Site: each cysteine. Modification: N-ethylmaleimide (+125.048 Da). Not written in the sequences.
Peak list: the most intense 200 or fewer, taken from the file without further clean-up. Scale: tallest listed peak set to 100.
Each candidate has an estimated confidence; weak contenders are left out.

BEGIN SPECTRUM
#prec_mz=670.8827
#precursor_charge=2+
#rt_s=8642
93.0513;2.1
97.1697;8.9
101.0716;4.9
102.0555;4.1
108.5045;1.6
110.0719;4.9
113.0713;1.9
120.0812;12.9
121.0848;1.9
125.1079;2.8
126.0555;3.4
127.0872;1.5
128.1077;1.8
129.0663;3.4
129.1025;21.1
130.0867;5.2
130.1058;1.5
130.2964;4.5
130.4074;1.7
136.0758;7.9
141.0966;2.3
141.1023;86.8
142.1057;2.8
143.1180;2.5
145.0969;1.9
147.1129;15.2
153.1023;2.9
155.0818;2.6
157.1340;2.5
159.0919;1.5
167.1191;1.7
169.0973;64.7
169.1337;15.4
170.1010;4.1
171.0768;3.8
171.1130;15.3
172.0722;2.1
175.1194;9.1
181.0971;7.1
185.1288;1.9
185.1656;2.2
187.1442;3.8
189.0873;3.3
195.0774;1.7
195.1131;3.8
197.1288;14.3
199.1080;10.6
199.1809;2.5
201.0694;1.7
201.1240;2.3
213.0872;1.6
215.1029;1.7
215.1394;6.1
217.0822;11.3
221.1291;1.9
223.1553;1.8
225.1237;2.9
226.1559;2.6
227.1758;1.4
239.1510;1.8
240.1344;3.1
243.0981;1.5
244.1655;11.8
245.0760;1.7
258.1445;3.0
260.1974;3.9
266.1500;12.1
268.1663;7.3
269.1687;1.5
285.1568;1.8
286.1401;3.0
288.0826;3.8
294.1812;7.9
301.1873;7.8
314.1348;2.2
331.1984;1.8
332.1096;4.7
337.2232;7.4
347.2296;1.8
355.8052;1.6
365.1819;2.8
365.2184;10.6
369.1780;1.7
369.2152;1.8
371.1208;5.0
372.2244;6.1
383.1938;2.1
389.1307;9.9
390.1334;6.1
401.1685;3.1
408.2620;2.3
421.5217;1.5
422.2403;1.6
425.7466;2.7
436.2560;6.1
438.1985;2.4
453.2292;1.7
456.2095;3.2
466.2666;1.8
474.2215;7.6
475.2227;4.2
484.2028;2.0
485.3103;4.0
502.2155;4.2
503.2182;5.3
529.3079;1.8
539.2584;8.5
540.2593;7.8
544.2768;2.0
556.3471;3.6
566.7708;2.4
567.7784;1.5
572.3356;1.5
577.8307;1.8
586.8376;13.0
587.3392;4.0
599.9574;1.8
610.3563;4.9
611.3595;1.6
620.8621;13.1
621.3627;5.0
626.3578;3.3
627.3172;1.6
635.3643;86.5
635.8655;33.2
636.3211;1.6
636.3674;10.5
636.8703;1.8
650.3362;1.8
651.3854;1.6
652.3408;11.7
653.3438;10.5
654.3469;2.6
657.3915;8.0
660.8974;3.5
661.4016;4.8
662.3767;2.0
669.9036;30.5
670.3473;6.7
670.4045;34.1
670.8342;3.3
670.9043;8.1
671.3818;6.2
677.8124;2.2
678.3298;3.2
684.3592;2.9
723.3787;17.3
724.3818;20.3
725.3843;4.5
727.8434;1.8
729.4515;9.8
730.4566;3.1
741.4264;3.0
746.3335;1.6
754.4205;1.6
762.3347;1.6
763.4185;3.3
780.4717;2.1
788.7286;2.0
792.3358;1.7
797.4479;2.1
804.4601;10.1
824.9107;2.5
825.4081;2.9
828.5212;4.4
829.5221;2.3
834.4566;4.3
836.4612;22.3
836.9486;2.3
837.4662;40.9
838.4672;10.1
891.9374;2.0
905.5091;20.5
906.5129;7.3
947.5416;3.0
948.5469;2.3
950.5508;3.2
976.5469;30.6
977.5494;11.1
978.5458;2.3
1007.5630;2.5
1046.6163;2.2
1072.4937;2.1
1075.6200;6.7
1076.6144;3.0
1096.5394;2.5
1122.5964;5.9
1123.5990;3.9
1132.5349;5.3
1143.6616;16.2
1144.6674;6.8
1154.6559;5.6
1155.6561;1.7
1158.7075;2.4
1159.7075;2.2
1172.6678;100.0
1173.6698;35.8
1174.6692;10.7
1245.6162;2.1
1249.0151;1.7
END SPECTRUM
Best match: APPVATFTALAGPK
Estimated confidence: 99%
Other contenders: nothing close
PTMs: none
Elemental formula: C63H101N15O17
Monoisotopic mass: 1339.7500 Da
Bond coverage: 13 of 13
From protein: Protein ELYS homolog (Elys, Q9VWE6)
Organism: Drosophila melanogaster
Residues the ladder does not order: none
Fragment assignments:
m/z 101.0716: int(AG-CO)
m/z 120.0812: imm(F)
m/z 121.0848: imm(F) isotope
m/z 127.0872: int(GP-CO)
m/z 129.0663: int(AG)
m/z 129.1025: y1-H2O
m/z 130.0867: y1-NH3
m/z 130.1058: y1-H2O isotope
m/z 141.1023: a2
m/z 142.1057: a2 isotope
m/z 143.1180: int(VA-CO)
m/z 147.1129: y1
m/z 155.0818: int(GP)
m/z 157.1340: int(AL-CO)
m/z 167.1191: int(PP-CO)
m/z 169.0973: b2
m/z 169.1337: int(PV-CO)
m/z 170.1010: b2 isotope
m/z 171.1130: int(VA)
m/z 185.1288: int(AL)
m/z 195.1131: int(PP)
m/z 197.1288: int(PV)
m/z 226.1559: y2-H2O
m/z 244.1655: y2
m/z 266.1500: b3
m/z 268.1663: int(PVA)
m/z 269.1687: int(PVA) isotope
m/z 294.1812: int(PPV)
m/z 301.1873: y3
m/z 337.2232: a4
m/z 365.2184: b4
m/z 369.2152: int(PVAT)
m/z 372.2244: y4
m/z 408.2620: a5
m/z 436.2560: b5
m/z 466.2666: int(PPVAT)
m/z 485.3103: y5
m/z 529.3079: y11-H2O(2+)
m/z 556.3471: y6
m/z 577.8307: y12-H2O(2+)
m/z 586.8376: y12(2+)
m/z 587.3392: y12(2+) isotope
m/z 626.3578: y13-H2O(2+)
m/z 635.3643: y13(2+)
m/z 635.8655: y13(2+) isotope
m/z 636.3674: y13(2+) 2nd isotope
m/z 636.8703: y13(2+) 3rd isotope
m/z 657.3915: y7
m/z 804.4601: y8
m/z 905.5091: y9
m/z 906.5129: y9 isotope
m/z 976.5469: y10
m/z 977.5494: y10 isotope
m/z 978.5458: y10 2nd isotope
m/z 1075.6200: y11
m/z 1076.6144: y11 isotope
m/z 1154.6559: y12-H2O
m/z 1155.6561: y12-H2O isotope
m/z 1172.6678: y12
m/z 1173.6698: y12 isotope
m/z 1174.6692: y12 2nd isotope
Looks chimeric with: TDDGILALSNYR/2 at m/z 669.34, with y1 175.1194, b2 217.0822, b3 332.1096, b4 389.1307, b5 502.2155, y4 539.2584, y5 652.3408, y6 723.3787, y7 836.4612

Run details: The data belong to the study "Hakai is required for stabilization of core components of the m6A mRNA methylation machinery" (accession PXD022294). Organism of origin: Drosophila melanogaster. Sample details: strain: S2R+; material: cells; genotype: control knockdown (lacZ dsRNA). The sample was digested using trypsin. The instrument in this experiment was Q Exactive Plus; ions were fragmented by HCD.